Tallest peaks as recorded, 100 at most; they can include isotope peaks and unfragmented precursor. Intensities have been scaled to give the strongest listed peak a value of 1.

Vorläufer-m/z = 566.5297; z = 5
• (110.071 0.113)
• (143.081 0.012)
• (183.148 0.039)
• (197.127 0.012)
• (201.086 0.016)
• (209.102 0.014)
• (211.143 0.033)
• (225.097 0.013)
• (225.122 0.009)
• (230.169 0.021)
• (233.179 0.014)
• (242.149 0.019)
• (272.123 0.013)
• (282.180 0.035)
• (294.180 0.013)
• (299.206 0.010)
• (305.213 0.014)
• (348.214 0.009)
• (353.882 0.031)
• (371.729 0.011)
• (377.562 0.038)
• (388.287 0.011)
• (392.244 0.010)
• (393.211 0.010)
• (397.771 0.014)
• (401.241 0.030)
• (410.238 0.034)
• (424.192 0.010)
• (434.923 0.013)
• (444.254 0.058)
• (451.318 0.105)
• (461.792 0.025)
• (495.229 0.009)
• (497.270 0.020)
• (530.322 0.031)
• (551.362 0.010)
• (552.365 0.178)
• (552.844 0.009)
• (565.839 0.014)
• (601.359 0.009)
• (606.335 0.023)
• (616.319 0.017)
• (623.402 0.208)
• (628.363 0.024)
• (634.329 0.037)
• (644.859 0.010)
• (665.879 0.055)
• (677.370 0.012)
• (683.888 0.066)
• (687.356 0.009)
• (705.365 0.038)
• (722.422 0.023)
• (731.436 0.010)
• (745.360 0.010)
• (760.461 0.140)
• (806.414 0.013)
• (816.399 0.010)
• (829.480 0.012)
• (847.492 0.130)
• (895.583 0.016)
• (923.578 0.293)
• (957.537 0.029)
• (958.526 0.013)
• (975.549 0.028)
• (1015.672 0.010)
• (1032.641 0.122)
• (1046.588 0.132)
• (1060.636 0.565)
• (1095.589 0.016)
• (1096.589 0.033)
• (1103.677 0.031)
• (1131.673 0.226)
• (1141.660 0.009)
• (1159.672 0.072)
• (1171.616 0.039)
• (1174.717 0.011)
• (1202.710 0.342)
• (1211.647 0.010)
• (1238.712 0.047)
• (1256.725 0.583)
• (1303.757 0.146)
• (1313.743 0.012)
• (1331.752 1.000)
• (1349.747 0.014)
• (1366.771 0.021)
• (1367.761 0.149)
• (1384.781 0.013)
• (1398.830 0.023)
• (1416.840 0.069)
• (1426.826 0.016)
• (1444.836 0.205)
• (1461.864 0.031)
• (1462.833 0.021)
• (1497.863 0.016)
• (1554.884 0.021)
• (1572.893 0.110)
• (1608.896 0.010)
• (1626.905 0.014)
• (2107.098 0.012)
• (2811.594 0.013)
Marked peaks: 451.318 -> y1 | 552.365 -> y2 | 623.402 -> y3 | 760.461 -> y4 | 847.492 -> y5 | 975.549 -> y6 | 1046.588 -> y7 | 1159.672 -> y8 | 1256.725 -> y9 | 1384.781 -> y10 | 1497.863 -> y11 | 1626.905 -> y12 | 397.771 -> b2++ | 923.578 -> b3 | 1060.636 -> b4 | 1131.673 -> b5 | 1202.710 -> b6 | 1331.752 -> b7 | 1444.836 -> b8 | 1572.893 -> b9 | 371.729 -> y4-H2O++ | 829.480 -> y5-H2O | 957.537 -> y6-H2O | 958.526 -> y6-NH3 | 1141.660 -> y8-H2O | 1238.712 -> y9-H2O | 1366.771 -> y10-H2O | 1367.761 -> y10-NH3 | 683.888 -> y10-H2O++ | 1608.896 -> y12-H2O | 1313.743 -> b7-H2O | 1426.826 -> b8-H2O | 1554.884 -> b9-H2O | 895.583 -> a3 | 1032.641 -> a4 | 1103.677 -> a5 | 1174.717 -> a6 | 1303.757 -> a7 | 1416.840 -> a8 | 143.081 -> internal-AA | 183.148 -> internal-PL-CO | 201.086 -> internal-AE | 209.102 -> internal-HA | 211.143 -> internal-PL | 225.097 -> internal-SH | 242.149 -> internal-IQ | 272.123 -> internal-AAE | 282.180 -> internal-PLA | 410.238 -> internal-QPLA | 424.192 -> internal-AQSH | 497.270 -> internal-PLAQS | 634.329 -> internal-PLAQSH | 110.071 -> imm(H) | 305.213 -> whole tag
ID: (+304.21)-K(+304.21)GQ(+0.98)HAAEIQPLAQSHATK(+304.21) [near certain]
Modifications: a TMTpro tag on the N-terminus, a TMTpro tag on K1, deamidation on Q3 and a TMTpro tag on K18
Formula: C106[13C]21H209N29[15N]6O36
Monoisotopic mass: 2827.6126 Da
Mass error: -0.2 ppm
Matched intensity: 87%
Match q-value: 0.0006
Protein: Myoglobin (Mb, P04247)
Protein positions: 80-97

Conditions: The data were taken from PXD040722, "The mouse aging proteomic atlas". Material from Mus musculus was analysed. Cleavage enzyme: trypsin. The measurements were made on Orbitrap Fusion Lumos.